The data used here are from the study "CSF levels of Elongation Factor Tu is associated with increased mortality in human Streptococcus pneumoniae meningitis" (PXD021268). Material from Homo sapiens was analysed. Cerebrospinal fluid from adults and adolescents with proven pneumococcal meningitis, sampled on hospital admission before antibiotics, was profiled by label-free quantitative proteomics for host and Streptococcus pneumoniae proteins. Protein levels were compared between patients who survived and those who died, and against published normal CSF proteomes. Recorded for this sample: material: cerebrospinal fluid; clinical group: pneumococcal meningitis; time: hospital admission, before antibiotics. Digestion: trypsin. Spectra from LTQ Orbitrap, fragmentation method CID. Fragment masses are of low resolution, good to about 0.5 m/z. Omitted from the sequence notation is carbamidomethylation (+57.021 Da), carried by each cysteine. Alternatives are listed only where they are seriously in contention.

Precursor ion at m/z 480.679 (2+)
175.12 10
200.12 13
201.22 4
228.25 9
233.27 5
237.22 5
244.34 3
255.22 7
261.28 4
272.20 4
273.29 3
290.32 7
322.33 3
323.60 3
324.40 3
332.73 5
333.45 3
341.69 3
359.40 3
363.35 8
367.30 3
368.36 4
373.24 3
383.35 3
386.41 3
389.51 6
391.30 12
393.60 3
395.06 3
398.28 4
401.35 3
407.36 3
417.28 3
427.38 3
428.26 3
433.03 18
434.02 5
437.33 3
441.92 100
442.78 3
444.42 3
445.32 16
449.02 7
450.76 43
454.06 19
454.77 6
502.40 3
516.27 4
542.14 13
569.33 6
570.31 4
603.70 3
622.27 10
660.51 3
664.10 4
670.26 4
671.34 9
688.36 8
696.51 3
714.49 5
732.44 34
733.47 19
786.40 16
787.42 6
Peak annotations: y1 at 175.12, y2 at 290.32, b2 at 261.28, b3 at 428.26, b4 at 542.14, b5 at 671.34, b6 at 786.40, y2-H2O at 272.20, y4-NH3 at 516.27, a2 at 233.27, b6 M+1 at 787.42
ID: FLENEDR with a calcium ion in place of two protons (+37.947 Da) (unlocalised)
Confidence: 40%
Measured neutral mass: 959.343 Da